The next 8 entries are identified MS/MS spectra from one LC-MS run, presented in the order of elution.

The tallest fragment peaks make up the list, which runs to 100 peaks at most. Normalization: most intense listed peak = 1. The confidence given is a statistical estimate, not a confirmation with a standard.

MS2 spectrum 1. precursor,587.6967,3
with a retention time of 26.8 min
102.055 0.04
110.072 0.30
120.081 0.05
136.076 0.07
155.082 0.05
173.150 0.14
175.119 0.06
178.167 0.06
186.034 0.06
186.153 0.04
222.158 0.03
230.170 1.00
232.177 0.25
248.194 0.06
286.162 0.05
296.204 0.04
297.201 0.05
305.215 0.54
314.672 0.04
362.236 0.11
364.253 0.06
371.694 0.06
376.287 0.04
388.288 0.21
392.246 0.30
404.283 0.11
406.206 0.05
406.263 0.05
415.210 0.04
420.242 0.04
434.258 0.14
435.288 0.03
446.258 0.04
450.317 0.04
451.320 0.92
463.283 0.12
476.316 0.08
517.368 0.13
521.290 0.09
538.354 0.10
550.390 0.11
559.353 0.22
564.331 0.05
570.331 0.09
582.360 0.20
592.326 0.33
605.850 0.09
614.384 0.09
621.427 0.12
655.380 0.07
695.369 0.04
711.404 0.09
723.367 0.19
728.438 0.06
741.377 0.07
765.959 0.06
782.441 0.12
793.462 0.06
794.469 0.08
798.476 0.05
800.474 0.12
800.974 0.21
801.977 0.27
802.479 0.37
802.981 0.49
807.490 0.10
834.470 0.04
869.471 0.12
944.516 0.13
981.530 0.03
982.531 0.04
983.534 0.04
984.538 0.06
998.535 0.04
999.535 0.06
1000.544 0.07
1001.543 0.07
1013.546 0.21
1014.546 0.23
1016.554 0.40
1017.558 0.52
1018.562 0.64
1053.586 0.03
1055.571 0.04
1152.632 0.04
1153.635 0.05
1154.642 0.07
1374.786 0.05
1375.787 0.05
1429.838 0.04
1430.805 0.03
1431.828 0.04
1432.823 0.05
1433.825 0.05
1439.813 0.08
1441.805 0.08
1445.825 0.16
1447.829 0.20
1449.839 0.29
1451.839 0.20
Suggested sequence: [+304.2071]-SEK[+304.2071]GEAVK[+304.2071] isolated at M+1 (strong, 85%) / anything else (very weak, 15%)
Modified residues: a TMTpro tag on the N-terminus, a TMTpro tag on K3 and a TMTpro tag on K8
Cleavages seen: 6 of 7
Measured neutral mass: 1760.068 Da (M+1 peak)
Order not shown by the fragments: G4-E5
Marked peaks: 451.32: y1 | 305.22: intact tag | 392.25: b1 | 621.43: y3 | 550.39: y2 | 807.49: y5 | 605.85: b6^2+ | 521.29: b2 | 570.33: b5^2+ | 655.38: b7^2+ | 364.25: a1 | 102.06: immonium E

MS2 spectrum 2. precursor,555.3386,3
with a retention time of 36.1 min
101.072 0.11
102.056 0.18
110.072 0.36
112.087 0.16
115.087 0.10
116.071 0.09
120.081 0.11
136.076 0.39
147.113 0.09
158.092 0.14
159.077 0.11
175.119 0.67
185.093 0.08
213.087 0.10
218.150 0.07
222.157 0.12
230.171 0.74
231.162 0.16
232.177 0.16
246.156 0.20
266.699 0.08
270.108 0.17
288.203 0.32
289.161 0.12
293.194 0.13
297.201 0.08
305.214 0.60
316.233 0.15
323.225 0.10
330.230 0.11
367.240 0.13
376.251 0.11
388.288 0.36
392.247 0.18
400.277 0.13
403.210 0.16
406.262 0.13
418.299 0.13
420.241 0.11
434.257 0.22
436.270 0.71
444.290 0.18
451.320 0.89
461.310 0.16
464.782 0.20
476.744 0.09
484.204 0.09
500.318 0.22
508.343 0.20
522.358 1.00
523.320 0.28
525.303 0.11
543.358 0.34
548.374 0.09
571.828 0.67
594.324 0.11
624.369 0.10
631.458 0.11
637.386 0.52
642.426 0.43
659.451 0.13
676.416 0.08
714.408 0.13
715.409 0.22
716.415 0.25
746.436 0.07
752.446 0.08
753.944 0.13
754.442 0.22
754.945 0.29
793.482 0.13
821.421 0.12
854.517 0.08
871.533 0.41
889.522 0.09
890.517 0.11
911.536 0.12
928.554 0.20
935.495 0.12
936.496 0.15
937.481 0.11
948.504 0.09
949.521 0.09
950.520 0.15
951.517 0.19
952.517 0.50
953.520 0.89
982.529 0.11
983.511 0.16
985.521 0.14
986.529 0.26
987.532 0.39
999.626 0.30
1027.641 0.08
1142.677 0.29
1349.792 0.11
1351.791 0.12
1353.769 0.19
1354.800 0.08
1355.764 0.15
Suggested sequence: [+304.2071]-RVVPDGVN[+0.9840]AK[+304.2071] (very strong, 99%)
Modified residues: a TMTpro tag on the N-terminus, deamidation on N8 and a TMTpro tag on K10
Cleavages seen: 7 of 9
Measured neutral mass: 1662.994 Da
Order not shown by the fragments: P4-D5
Marked peaks: 522.36: y2 | 451.32: y1 | 436.27: b5^2+ | 571.83: b8^2+ | 305.21: intact tag | 637.39: y3 | 642.43: b3-17 | 871.53: b5 | 543.36: b2-17 | 464.78: b6^2+ | 928.55: b6 | 270.11: int. PDG | 112.09: immonium R-17 | 231.16: b1^2+ | 793.48: y5 | 659.45: b3 | 911.54: b6-17 | 631.46: a3 | 330.23: b3^2+ | 484.20: int. PDGVN[+0.9840]

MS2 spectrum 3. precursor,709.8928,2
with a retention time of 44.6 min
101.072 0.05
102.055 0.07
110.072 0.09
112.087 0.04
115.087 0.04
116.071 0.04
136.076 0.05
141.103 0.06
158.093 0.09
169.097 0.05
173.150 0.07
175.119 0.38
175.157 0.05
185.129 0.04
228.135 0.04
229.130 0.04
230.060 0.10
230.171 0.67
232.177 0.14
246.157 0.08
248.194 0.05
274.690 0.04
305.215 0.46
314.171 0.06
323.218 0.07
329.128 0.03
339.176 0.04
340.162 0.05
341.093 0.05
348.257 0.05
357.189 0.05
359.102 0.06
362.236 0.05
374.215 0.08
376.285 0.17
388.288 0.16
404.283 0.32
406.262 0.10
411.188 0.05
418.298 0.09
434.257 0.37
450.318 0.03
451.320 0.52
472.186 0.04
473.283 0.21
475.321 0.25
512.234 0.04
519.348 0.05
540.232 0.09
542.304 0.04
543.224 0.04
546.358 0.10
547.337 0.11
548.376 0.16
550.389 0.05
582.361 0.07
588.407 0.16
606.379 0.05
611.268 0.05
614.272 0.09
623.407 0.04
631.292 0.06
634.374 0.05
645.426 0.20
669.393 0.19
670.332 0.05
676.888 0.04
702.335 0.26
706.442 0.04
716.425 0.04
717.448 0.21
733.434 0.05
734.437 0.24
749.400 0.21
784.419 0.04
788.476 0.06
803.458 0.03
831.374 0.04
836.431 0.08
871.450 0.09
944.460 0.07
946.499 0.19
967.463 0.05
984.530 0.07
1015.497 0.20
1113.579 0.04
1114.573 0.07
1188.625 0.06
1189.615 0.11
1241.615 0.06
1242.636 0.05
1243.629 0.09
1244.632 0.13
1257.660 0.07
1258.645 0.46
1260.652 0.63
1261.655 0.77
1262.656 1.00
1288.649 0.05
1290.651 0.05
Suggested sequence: [+304.2071]-ELSDSMK[+304.2071] isolated at M+1 (strong, 90%)
Modified residues: a TMTpro tag on the N-terminus and a TMTpro tag on K7
Cleavages seen: 6 of 6
Measured neutral mass: 1417.771 Da (M+1 peak)
Order not shown by the fragments: none
Marked peaks: 451.32: y1 | 305.22: intact tag | 434.26: b1 | 749.40: b4 | 669.39: y3 | 547.34: b2 | 406.26: a1 | 871.45: y5 | 836.43: b5 | 984.53: y6 | 582.36: y2 | 102.06: immonium E | 634.37: b3 | 519.35: a2 | 606.38: a3 | 967.46: b6 | 784.42: y4

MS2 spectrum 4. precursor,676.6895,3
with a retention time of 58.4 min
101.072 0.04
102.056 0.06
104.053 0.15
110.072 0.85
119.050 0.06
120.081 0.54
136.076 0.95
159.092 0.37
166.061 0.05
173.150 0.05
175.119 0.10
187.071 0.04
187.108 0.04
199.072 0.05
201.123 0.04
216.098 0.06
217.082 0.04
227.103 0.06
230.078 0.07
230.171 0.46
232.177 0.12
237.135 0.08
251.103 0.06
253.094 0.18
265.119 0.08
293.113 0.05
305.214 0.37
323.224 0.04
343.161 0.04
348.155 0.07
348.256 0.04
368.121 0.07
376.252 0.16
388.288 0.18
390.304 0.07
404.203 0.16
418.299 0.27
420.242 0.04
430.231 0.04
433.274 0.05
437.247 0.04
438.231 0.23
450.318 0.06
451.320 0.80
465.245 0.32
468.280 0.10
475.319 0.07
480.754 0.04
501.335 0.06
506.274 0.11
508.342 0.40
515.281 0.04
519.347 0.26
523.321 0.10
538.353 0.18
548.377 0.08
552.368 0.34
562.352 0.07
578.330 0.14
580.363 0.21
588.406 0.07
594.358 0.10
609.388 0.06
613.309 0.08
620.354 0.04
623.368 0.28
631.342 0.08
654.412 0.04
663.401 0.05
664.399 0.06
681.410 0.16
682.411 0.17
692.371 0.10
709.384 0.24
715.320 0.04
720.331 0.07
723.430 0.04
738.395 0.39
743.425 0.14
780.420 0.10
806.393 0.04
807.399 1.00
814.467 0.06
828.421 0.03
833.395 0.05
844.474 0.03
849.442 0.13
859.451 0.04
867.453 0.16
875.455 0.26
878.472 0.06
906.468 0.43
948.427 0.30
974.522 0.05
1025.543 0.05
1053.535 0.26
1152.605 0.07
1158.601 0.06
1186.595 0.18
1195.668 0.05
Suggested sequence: [+304.2071]-C[+57.0215]LNDVFVHDDGK[+304.2071] isolated at M+1 (very strong, 99%)
Modified residues: a TMTpro tag on the N-terminus, carbamidomethylation on C1 and a TMTpro tag on K12
Cleavages seen: 11 of 11
Measured neutral mass: 2027.047 Da (M+1 peak)
Order not shown by the fragments: none
Marked peaks: 807.40: b4 | 110.07: immonium H | 451.32: y1 | 120.08: immonium F | 906.47: b5 | 508.34: y2 | 738.40: y4 | 305.21: intact tag | 465.25: b1 | 623.37: y3 | 875.46: y5 | 1053.54: b6 | 438.23: y5^2+ | 578.33: b2 | 692.37: b3 | 1152.61: b7 | 368.12: int. HDD | 878.47: a5 | 1025.54: a6 | 974.52: y6 | 343.16: int. LND | 437.25: a1

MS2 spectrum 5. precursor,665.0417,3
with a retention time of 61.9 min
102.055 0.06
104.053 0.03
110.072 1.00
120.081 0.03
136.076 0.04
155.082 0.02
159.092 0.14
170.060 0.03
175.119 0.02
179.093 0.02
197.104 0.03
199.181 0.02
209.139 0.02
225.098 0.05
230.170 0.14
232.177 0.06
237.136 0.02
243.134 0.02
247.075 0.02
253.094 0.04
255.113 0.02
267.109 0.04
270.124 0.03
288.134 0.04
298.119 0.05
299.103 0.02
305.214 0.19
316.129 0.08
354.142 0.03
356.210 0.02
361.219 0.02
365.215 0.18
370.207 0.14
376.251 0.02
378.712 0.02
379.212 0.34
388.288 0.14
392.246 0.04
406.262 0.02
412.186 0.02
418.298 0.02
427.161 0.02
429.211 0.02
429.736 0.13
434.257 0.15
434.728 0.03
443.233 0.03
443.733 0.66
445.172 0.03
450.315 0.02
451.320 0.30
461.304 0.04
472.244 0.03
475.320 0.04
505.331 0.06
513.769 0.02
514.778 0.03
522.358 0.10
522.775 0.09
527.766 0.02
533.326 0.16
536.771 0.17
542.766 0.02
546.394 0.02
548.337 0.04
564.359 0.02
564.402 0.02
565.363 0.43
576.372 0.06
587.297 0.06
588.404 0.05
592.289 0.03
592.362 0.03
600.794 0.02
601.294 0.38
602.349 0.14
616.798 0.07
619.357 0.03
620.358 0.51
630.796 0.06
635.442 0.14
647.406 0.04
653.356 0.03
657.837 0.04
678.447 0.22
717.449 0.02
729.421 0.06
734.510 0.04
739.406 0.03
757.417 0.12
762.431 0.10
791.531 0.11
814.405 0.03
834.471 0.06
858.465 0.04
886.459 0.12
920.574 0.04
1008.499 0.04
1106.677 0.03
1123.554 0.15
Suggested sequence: [+304.2071]-EVSHEWELINK[+304.2071] isolated at M+1 (very strong, 99%)
Modified residues: a TMTpro tag on the N-terminus and a TMTpro tag on K11
Cleavages seen: 10 of 10
Measured neutral mass: 1992.103 Da (M+1 peak)
Order not shown by the fragments: none
Marked peaks: 110.07: immonium H | 443.73: b5^2+ | 620.36: b3 | 565.36: y2 | 601.29: b7^2+ | 379.21: b4^2+ | 451.32: y1 | 678.45: y3 | 305.21: intact tag | 536.77: b6^2+ | 533.33: b2 | 434.26: b1 | 602.35: b3-18 | 159.09: immonium W | 370.21: b4-18^2+ | 757.42: b4 | 886.46: b5 | 791.53: y4 | 316.13: int. EW | 505.33: a2 | 102.06: immonium E | 729.42: a4 | 225.10: int. SH | 298.12: int. EW-18 | 657.84: b8^2+ | 920.57: y5 | 548.34: y2-17 | 288.13: int. EW-28 | 267.11: int. HE | 858.47: a5 | 434.73: b5-18^2+ | 592.36: a3 | 739.41: b4-18 | 197.10: int. SH-28 | 354.14: int. SHE | 445.17: int. EWE | 592.29: b7-18^2+ | 427.16: int. EWE-18 | 429.21: int. WEL | 527.77: b6-18^2+ | 406.26: a1 | 243.13: int. EL

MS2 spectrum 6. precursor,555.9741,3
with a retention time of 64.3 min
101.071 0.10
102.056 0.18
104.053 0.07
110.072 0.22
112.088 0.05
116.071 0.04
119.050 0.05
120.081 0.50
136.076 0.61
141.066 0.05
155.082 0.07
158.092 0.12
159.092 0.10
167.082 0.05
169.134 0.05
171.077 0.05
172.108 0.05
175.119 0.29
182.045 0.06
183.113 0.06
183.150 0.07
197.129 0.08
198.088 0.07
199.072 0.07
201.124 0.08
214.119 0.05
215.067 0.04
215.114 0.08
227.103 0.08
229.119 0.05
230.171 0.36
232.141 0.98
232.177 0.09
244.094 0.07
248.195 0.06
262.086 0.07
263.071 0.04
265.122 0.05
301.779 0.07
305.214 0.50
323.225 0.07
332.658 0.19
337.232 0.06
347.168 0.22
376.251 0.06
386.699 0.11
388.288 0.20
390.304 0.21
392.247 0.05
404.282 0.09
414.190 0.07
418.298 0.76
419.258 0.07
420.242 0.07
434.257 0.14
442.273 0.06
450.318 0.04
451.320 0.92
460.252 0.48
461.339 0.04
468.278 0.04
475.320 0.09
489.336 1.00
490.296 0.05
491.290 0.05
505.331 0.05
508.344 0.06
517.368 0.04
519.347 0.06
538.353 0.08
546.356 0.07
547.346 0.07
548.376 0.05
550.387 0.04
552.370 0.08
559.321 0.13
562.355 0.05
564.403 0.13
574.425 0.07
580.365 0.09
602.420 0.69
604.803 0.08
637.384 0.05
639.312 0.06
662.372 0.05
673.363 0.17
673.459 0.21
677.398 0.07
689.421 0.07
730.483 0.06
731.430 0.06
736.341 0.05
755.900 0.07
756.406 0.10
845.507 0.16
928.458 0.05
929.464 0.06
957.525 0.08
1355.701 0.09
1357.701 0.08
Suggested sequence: [+304.2071]-LALAGDM[+15.9949]NVLDGR isolated at M+1 (very strong, 99%)
Modified residues: a TMTpro tag on the N-terminus and oxidation on M7
Cleavages seen: 12 of 12
Measured neutral mass: 1664.900 Da (M+1 peak)
Order not shown by the fragments: none
Marked peaks: 489.34: b2 | 232.14: y2 | 418.30: b1 | 602.42: b3 | 305.21: intact tag | 460.25: y4 | 175.12: y1 | 347.17: y3 | 673.46: b4 | 390.30: a1 | 673.36: y6 | 845.51: b6 | 559.32: y5 | 158.09: y1-17 | 215.11: y2-17 | 201.12: int. LD-28 | 574.43: a3 | 244.09: int. AGD | 104.05: immonium M | 262.09: int. M[+15.9949]N | 730.48: b5 | 229.12: int. LD | 214.12: int. NV | 112.09: immonium R-17 | 461.34: a2 | 263.07: int. DM[+15.9949]

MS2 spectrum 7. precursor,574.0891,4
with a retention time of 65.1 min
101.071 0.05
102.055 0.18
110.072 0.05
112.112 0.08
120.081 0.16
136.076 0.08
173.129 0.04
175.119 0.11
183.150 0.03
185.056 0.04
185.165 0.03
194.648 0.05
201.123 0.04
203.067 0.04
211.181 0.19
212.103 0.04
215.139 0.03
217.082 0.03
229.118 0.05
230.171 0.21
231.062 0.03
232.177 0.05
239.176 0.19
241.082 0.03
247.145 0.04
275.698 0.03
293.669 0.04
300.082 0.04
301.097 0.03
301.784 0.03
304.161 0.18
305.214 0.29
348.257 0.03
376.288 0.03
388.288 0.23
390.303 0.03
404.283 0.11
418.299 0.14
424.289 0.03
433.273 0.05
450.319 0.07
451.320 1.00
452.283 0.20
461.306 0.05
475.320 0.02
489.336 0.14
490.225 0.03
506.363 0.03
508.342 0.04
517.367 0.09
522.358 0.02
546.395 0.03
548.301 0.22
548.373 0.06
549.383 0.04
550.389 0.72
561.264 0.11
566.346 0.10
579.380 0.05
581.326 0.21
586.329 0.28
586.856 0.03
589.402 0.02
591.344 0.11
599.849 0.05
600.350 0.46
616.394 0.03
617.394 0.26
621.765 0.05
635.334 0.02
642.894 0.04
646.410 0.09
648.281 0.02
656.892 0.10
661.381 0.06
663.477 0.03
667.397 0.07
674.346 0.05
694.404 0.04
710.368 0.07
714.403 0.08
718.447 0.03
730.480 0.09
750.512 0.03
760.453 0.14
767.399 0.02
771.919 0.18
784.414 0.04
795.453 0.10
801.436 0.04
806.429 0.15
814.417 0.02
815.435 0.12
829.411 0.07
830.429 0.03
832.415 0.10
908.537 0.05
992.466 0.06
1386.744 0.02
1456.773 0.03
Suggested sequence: [+304.2071]-FEEGK[+304.2071]LDDSIVK[+304.2071] isolated at M+1 (very strong, 99%)
Modified residues: a TMTpro tag on the N-terminus, a TMTpro tag on K5 and a TMTpro tag on K12
Cleavages seen: 10 of 11
Measured neutral mass: 2292.327 Da (M+1 peak)
Order not shown by the fragments: G4-K5
Marked peaks: 451.32: y1 | 550.39: y2 | 600.35: b5^2+ | 305.21: intact tag | 581.33: b2 | 452.28: b1 | 771.92: b8^2+ | 102.06: immonium E | 120.08: immonium F | 806.43: b9-18^2+ | 815.44: b9^2+ | 591.34: b5-18^2+ | 656.89: b6^2+ | 714.40: b7^2+ | 710.37: b3 | 433.27: y5^2+ | 424.29: a1 | 663.48: y3 | 718.45: int. GK[+304.2071]LD | 275.70: y2^2+ | 750.51: y4

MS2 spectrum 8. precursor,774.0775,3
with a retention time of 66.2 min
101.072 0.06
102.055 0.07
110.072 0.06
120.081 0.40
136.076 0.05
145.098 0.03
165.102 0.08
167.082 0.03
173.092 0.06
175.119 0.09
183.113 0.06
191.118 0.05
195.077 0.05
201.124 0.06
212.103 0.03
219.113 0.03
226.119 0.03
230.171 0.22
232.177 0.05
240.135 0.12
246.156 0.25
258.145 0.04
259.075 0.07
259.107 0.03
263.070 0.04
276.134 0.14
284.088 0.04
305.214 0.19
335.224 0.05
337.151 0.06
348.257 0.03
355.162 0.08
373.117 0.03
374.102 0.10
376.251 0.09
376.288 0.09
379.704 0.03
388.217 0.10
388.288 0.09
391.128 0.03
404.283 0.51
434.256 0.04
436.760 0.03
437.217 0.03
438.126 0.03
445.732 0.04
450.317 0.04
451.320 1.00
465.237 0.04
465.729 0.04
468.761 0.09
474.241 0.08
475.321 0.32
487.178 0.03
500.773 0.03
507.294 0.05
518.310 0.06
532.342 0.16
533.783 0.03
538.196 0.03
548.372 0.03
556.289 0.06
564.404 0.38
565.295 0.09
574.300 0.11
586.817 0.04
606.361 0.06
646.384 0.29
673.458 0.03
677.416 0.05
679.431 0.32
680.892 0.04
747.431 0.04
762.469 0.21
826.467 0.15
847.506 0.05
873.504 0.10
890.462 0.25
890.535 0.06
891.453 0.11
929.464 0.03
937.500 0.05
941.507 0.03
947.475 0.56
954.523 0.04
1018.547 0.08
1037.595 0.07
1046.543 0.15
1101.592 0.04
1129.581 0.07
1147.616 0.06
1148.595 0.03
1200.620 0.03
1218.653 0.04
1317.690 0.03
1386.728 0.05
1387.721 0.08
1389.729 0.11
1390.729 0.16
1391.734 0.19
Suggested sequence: [+304.2071]-VAGNEDGVTAFQM[+15.9949]DIK[+304.2071] isolated at M+1 (very strong, 99%)
Modified residues: a TMTpro tag on the N-terminus, oxidation on M13 and a TMTpro tag on K16
Cleavages seen: 14 of 15
Measured neutral mass: 2319.211 Da (M+1 peak)
Order not shown by the fragments: E5-D6
Marked peaks: 451.32: y1 | 947.48: b7 | 404.28: b1 | 120.08: immonium F | 564.40: y2 | 679.43: y3 | 475.32: b2 | 646.38: b4 | 890.46: b6 | 762.47: y4-64 | 305.21: intact tag | 532.34: b3 | 1046.54: b8 | 826.47: y4 | 276.13: int. FQ | 240.14: int. GVT-18 | 376.29: a1 | 468.76: y5-18^2+ | 1018.55: a8 | 102.06: immonium E | 1037.60: y6-64 | 1129.58: b9-18 | 183.11: int. VT-18 | 101.07: immonium Q | 201.12: int. VT | 173.09: int. TA | 191.12: int. AF-28 | 937.50: y5-17 | 954.52: y5 | 263.07: int. M[+15.9949]D | 258.15: int. GVT | 586.82: y7^2+ | 1101.59: y6 | 929.46: b7-18 | 391.13: int. QM[+15.9949]D | 145.10: int. TA-28 | 219.11: int. AF | 538.20: int. FQM[+15.9949]D | 1200.62: b10-18

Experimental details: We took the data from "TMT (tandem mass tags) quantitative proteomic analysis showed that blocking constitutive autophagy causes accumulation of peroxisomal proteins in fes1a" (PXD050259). The specimen is from Arabidopsis thaliana. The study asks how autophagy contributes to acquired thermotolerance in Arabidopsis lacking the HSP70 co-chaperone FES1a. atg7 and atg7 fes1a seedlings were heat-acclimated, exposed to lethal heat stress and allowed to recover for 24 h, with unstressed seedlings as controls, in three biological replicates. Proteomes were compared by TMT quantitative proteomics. The sample: material: seedlings; medium: MS solid medium. Proteins were digested with trypsin. The instrument was Q Exactive HF, and the fragmentation method was HCD.